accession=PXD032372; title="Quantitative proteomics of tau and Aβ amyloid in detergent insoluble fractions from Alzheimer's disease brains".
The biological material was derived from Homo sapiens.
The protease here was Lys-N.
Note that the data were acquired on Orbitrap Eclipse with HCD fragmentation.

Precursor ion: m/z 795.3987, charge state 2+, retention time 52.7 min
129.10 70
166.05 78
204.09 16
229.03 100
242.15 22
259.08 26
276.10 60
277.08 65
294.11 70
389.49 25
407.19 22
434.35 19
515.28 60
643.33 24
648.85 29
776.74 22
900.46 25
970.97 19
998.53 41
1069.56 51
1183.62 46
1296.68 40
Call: KDSAIQQQVANLQM(+15.99)
Est. probability: 99%
Modifications: oxidation on M14
Formula: C65H112N20O24S
Monoisotopic mass: 1588.7879 Da
Intensity explained: 65%
Backbone bonds with an ion: 7 of 13
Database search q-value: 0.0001
Protein match: Cytoplasmic dynein 1 heavy chain 1 (DYNC1H1, Q14204)
Protein positions: 1228-1241
Measured neutral mass: 1588.783 Da
Peak identities: 166.05 [y1], 242.15 [int(IQ)], 276.10 [y2-H2O], 277.08 [y2-NH3], 294.11 [y2], 407.19 [y3], 515.28 [b5], 643.33 [b6], 648.85 [b12++], 998.53 [b9], 1069.56 [b10], 1183.62 [b11], 1296.68 [b12]